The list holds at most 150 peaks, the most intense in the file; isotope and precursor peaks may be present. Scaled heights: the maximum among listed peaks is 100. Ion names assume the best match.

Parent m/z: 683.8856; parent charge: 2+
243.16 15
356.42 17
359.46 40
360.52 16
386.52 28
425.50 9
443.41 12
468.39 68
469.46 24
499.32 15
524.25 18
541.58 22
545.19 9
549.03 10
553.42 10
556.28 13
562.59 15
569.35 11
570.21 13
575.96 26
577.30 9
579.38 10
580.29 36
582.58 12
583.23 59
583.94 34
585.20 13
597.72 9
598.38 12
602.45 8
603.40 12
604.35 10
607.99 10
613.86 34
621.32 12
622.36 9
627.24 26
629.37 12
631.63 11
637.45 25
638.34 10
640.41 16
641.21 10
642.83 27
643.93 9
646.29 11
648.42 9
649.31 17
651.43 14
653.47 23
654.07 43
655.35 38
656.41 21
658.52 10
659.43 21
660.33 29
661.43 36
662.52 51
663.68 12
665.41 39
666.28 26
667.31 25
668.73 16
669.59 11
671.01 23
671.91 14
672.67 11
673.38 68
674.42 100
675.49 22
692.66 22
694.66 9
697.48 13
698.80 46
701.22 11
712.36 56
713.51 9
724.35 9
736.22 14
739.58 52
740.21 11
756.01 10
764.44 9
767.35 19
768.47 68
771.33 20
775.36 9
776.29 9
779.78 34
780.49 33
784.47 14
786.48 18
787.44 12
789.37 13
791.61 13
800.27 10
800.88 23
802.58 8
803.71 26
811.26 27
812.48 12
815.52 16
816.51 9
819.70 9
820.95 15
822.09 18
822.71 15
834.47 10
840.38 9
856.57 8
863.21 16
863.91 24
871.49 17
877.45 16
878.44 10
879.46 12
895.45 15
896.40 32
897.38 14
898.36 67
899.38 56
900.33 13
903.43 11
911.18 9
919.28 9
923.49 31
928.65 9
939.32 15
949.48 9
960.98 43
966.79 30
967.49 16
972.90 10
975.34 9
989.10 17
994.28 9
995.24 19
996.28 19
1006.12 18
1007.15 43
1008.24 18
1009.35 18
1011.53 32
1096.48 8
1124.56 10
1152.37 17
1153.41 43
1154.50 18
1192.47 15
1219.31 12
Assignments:
b2: 243.16
y4: 468.39
y4 isotope: 469.46
b5: 556.28
y5: 583.23
b6: 655.35
y6: 712.36
y6 isotope: 713.51
b7: 784.47
y8: 898.36
y9: 1011.53
y10: 1124.56
Rank 1: IEIISVEDPPVR, 99%
Chemical formula: C61H103N15O20 | Error: +4.6 ppm | Matched intensity: 13% | Taxon: Bemisia tabaci | Measured neutral mass: 1365.757 Da

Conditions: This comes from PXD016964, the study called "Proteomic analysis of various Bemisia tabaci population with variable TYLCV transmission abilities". Sample species: Bemisia tabaci. Proteins were proteolysed with trypsin. MS instrument: LTQ Orbitrap Velos. Expect fragment mass errors of up to 0.5 m/z.